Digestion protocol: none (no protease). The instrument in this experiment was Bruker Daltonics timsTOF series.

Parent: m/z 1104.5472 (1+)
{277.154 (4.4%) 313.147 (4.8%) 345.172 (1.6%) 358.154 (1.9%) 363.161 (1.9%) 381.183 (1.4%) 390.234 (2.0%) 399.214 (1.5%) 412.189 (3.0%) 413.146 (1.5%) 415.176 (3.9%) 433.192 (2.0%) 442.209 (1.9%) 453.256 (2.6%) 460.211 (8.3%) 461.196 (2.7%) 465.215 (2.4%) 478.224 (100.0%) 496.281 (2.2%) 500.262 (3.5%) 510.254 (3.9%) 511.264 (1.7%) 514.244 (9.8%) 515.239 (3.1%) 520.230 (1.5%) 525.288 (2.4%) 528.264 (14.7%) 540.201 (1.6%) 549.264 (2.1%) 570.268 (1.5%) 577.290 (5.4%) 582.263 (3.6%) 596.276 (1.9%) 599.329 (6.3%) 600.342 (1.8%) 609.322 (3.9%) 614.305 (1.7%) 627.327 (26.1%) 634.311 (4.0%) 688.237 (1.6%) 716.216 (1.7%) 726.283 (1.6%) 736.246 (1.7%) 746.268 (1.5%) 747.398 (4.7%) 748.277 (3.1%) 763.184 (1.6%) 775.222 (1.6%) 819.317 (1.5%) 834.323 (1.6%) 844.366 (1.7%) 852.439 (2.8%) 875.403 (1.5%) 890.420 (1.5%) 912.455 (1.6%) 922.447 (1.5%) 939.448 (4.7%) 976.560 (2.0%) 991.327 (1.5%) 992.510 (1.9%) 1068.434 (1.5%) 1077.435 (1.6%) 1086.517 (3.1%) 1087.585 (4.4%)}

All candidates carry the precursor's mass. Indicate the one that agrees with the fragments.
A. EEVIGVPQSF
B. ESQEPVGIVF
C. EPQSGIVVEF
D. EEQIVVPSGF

A, namely EEVIGVPQSF. How many b and y ions does each candidate match? 10 for A, 1 for B, 2 for C and 1 for D.

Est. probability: 99%
Assignments:
* 478.224 = y(4)
* 627.327 = b(6)
* 528.264 = b(5)
* 460.211 = y(4)-H2O
* 599.329 = a(6)
* 577.290 = y(5)
* 313.147 = internal PQS
* 747.398 = y(7)
* 939.448 = b(9)
* 634.311 = y(6)
* 510.254 = b(5)-H2O
* 609.322 = b(6)-H2O
* 500.262 = a(5)
* 1086.517 = prec-H2O
* 852.439 = b(8)
* 363.161 = y(3)-H2O
* 358.154 = b(3)
* 600.342 = a(6) iso1
* 511.264 = b(5)-H2O iso1
* 922.447 = b(9)-NH3
* 399.214 = internal EVIG
* 381.183 = y(3)